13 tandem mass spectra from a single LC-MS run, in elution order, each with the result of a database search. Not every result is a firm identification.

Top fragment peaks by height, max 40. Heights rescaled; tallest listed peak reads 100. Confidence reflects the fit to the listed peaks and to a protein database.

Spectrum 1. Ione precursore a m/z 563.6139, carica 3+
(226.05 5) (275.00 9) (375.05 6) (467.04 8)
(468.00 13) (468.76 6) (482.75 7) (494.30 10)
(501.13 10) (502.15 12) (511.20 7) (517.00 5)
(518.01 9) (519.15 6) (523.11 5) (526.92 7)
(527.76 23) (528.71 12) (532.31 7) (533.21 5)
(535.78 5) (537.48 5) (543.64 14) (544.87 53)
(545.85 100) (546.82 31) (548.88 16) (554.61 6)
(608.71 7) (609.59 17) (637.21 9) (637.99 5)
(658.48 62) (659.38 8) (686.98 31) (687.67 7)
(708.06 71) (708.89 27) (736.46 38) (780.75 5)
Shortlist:
* GC[Carbamidomethyl]VVTSVESSH[Carbamidomethyl]DVKK 0.35
* GC[Carbamidomethyl]VVTSVESSHD[Carbamidomethyl]VKK 0.20
* GC[Carbamidomethyl]VVTSVE[Carbamidomethyl]SSHDVKK 0.15
Too few site-determining ions to place the modification firmly.
Peak assignments, assuming the first: 708.06 b13++ | 658.48 b12++ | 544.87 y14+++ | 736.46 y13++ | 686.98 y12++ | 543.64 y9++ | 637.21 y11++ | 275.00 y2+

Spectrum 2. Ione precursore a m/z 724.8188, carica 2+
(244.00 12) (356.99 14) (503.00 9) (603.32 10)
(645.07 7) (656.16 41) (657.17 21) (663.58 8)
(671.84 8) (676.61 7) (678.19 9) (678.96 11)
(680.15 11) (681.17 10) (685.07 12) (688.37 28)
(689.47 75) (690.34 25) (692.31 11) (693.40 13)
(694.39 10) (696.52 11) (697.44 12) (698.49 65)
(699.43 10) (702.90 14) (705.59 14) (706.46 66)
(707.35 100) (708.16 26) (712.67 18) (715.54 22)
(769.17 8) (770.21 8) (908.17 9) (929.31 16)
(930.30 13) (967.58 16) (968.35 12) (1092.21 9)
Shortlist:
* GE[Carbamidomethyl]LYC[Carbamidomethyl]LPC[Carbamidomethyl]HDK 0.20
* [Carbamidomethyl]-GELYC[Carbamidomethyl]LPC[Carbamidomethyl]HDK 0.15
Too few site-determining ions to place the modification firmly.
Peak assignments, assuming the first: 656.16 y5+ | 715.54 prec-H2O++ | 657.17 y5+ 13C | 929.31 y7+ | 356.99 b3+ | 244.00 b2+ | 680.15 b5+ | 603.32 y9++ | 1092.21 y8+ | 769.17 y6+

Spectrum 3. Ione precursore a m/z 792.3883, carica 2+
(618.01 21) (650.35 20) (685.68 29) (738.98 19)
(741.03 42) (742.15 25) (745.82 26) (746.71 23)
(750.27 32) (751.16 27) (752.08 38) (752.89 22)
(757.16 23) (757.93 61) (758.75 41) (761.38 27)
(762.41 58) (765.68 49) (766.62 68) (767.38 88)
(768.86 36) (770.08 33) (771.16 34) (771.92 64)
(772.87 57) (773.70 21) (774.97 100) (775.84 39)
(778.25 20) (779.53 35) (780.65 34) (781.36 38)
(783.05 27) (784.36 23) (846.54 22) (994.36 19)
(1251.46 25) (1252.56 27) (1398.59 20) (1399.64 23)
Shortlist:
* K[Carbamidomethyl]FEEFQEELTAR 0.20
* [Carbamidomethyl]-KFEEFQEELTAR 0.15
Too few site-determining ions to place the modification firmly.
Peak assignments, assuming the first: 1251.46 y10+ | 846.54 y7+ | 1398.59 y11+

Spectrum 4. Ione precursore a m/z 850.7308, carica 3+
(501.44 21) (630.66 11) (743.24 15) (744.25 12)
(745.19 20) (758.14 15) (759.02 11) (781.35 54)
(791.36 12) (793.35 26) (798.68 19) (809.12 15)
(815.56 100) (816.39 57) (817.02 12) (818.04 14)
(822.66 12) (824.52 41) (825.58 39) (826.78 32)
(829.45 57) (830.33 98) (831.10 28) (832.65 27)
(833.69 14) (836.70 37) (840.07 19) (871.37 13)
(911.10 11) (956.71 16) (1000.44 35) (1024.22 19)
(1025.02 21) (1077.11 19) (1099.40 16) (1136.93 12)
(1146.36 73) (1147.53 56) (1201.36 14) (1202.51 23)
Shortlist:
* [Carbamidomethyl]-RVSETLQEVYSSDWDGHEDLK 0.70
Peak assignments: 1146.36 b19++ | 1000.44 b8+ | 1202.51 b20++ | 1024.22 b17++ | 1099.40 b9+ | 743.24 b6+ | 1201.36 y10+ | 871.37 b7+

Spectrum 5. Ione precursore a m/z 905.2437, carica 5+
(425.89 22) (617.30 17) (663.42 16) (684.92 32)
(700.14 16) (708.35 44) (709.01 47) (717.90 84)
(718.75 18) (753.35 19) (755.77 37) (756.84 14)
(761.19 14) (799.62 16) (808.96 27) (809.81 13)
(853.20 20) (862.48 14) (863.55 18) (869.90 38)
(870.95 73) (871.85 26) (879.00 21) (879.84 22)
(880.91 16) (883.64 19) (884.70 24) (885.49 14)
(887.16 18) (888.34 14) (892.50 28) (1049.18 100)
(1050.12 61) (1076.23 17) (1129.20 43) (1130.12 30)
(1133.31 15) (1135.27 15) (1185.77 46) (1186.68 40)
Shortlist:
* VERRPPDAGGC[Carbamidomethyl]LHADTDM[Oxidation]GVLC[Carbamidomethyl]PTGC[Carbamidomethyl]TLQQTLLNQERPIK at M+2 0.55
Peak assignments: 1049.18 y18++ | 717.90 b20+++ | 1185.77 y20++ | 1129.20 y19++ | 755.77 b21+++ | 808.96 b22+++ | 884.70 y7+ | 425.89 b7++ | 753.35 y6-NH3+ | 1076.23 b20++

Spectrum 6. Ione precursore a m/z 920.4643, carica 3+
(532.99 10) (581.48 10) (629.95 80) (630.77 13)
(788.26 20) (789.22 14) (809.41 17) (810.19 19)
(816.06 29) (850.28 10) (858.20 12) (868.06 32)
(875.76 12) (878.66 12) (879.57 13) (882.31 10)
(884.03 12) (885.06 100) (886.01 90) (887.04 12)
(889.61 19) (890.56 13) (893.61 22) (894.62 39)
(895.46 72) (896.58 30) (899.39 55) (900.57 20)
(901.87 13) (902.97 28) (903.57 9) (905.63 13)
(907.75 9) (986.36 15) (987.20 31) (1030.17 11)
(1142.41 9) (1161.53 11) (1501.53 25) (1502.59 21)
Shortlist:
* [Carbamidomethyl]-VREAFQPQEPDFPPPPPDLEQLR 0.25
* VRE[Carbamidomethyl]AFQPQEPDFPPPPPDLEQLR 0.05
Too few site-determining ions to place the modification firmly.
Peak assignments, assuming the first: 885.06 b7+ | 629.95 y11++ | 1501.53 b12+ | 1502.59 b12+ 13C | 788.26 b6+ | 809.41 y14++ | 986.36 y17++ | 1161.53 y10+ | 532.99 y9++ | 581.48 y10++ | 1142.41 b9+

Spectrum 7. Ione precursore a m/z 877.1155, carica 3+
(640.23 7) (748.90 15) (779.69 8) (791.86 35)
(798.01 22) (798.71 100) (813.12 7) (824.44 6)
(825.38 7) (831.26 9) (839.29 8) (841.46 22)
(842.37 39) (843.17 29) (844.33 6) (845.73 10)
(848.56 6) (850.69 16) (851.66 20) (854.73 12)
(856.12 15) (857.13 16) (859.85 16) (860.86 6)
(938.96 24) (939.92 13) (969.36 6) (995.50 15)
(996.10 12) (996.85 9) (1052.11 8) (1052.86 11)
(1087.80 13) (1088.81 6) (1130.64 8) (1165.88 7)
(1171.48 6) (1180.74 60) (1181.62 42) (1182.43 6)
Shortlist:
* [Carbamidomethyl]-LVGEALLESNTVIDHVYC[Carbamidomethyl]SPSLR 0.25
Peak assignments: 1180.74 y21++ | 938.96 y16++ | 995.50 y17++ | 1087.80 y19++ | 831.26 y14++ | 1052.11 y18++ | 640.23 b6+ | 969.36 b9+

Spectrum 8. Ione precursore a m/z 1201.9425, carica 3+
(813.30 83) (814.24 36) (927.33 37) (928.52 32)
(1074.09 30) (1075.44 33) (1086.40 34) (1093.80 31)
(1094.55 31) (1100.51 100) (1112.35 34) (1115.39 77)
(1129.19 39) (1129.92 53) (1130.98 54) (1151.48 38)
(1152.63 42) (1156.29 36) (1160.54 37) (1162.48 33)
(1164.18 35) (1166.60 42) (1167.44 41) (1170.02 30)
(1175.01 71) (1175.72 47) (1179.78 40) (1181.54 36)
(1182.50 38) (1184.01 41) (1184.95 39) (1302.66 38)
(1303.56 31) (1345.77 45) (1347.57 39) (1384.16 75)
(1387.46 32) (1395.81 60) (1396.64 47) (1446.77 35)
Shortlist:
* LNSKPQDLTDAYGPPSNFLEIDIFNPQTVGVGR at M+1 0.90
Formula: C161H248N42O52
Backbone bonds with an ion: 7 of 32
Order not fixed by the main ion series: L1-D10, A11-Y12, P14-E20, D22-F24, P26-R33
Peak assignments: 1100.51 y20++ | 813.30 y8+ | 1395.81 b25++ | 1129.19 y21++ | 1302.66 y12+ | 1151.48 b21++ | 927.33 y9+ | 814.24 y8+ 13C | 1112.35 b10+ | 1094.55 b20++

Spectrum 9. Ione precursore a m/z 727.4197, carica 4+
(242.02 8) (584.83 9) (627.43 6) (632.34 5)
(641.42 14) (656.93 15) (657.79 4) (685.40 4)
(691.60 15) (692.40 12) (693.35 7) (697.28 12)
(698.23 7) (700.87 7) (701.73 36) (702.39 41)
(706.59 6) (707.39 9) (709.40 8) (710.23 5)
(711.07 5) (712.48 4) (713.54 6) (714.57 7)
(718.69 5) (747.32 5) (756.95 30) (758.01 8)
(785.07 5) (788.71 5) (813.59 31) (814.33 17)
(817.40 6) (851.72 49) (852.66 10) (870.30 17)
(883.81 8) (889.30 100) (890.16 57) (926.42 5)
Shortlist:
* LQILSLRDNDLISLPKE[Carbamidomethyl]IGELTQLK 0.15
* LQILSLRDNDLISLPK[Carbamidomethyl]EIGELTQLK 0.10
* LQILSLRDNDLISLPKEIGE[Carbamidomethyl]LTQLK 0.10
Too few site-determining ions to place the modification firmly.
Peak assignments, assuming the first: 889.30 y23+++ | 851.72 y22+++ | 813.59 y14++ | 756.95 y13++ | 870.30 y15++ | 656.93 y17+++ or y11++ | 641.42 b11++ | 584.83 b10++ | 707.39 b18+++ | 242.02 b2+

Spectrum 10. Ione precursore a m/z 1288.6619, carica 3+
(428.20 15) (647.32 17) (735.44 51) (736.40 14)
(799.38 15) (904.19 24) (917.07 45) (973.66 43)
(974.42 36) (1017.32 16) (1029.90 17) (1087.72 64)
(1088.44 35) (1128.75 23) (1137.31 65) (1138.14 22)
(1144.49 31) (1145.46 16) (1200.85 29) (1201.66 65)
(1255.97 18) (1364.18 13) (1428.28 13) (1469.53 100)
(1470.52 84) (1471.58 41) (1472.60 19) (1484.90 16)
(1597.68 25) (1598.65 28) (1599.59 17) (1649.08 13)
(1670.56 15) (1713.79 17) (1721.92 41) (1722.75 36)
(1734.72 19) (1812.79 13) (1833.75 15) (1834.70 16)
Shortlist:
* LEDVNVFALSIQGAN[Deamidated]NTQLEEIVSYPPEQTISTLK at M+2 0.25
* LEDVNVFALSIQGANN[Deamidated]TQLEEIVSYPPEQTISTLK at M+2 0.10
Peak assignments, assuming the first: 1201.66 b11+ | 1088.44 b10+ or y19++ | 1144.49 b21++ | 1200.85 b22++ | 1834.70 y16+ 13C | 799.38 b7-H2O+ | 1833.75 y16+

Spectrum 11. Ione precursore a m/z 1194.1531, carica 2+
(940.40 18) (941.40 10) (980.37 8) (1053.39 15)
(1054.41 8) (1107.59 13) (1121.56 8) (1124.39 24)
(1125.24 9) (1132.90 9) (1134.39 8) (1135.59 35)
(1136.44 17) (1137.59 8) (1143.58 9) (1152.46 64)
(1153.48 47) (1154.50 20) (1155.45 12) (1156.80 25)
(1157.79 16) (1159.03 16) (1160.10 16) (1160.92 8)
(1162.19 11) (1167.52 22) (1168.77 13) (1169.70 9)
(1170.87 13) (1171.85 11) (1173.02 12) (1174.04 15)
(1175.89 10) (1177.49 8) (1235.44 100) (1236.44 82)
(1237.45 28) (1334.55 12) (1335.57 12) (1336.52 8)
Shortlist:
* [Carbamidomethyl]-GTVLLADNVIVPGTPDFLAYVR 0.35
Peak assignments: 1235.44 y11+ | 1236.44 y11+ 13C | 1152.46 b11+ | 1153.48 b11+ 13C | 940.40 b9+ | 1053.39 b10+ | 1334.55 y12+ | 1335.57 y12+ 13C | 941.40 b9+ 13C | 1054.41 b10+ 13C | 980.37 y8+

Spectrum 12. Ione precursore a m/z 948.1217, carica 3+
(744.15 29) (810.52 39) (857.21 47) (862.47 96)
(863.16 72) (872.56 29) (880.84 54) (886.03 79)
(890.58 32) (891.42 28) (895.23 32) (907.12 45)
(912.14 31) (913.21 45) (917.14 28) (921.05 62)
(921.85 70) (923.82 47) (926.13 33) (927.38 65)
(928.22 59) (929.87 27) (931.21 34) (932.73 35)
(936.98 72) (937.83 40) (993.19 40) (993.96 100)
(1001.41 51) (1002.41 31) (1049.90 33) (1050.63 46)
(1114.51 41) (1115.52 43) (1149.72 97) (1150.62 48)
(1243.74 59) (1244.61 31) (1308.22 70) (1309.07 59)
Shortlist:
* [Carbamidomethyl]-GIEEEEILPGFILC[Carbamidomethyl]DLNNLC[Carbamidomethyl]HSGR 0.30
Peak assignments: 993.96 y17++ | 936.98 y16++ | 1308.22 y22++ | 1243.74 y21++ | 1114.51 y19++ or b19++ | 1049.90 y18++ | 744.15 b6+ | 872.56 y22+++

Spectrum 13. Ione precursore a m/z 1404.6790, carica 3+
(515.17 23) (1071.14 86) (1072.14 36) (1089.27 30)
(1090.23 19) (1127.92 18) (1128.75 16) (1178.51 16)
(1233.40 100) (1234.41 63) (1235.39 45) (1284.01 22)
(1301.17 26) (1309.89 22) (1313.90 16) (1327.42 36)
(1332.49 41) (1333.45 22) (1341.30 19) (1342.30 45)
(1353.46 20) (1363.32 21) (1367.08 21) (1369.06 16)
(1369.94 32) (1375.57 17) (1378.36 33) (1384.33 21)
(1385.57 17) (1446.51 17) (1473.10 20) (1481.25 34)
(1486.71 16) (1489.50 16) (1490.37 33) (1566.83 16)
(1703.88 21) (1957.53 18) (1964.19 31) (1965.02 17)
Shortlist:
* IFSGPSSEQFGYSVQQLTNPQGNWLLVGSPWSGFPENR at M+1 0.50
* IFSGPSSEQFGYSVQQ[Deamidated]LTNPQGNWLLVGSPWSGFPENR 0.15
* IFSGPSSEQFGYSVQ[Deamidated]QLTNPQGNWLLVGSPWSGFPENR 0.10
* IFSGPSSEQFGYSVQQLTN[Deamidated]PQGNWLLVGSPWSGFPENR 0.05
Peak assignments, assuming the first: 1233.40 y11+ | 1071.14 y19++ | 1234.41 y11+ 13C | 1332.49 y12+ | 1327.42 b24++ | 1089.27 y9+ | 515.17 y4+ | 1333.45 y12+ 13C | 1703.88 y30++ | 1363.32 y24++ | 1090.23 y9+ 13C | 1127.92 y20++ | 1489.50 b27++ | 1178.51 y21++ | 1486.71 b14+

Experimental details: Digestion enzyme: trypsin. Fragmented using CID. MS2 resolution: low (0.5 m/z tolerance).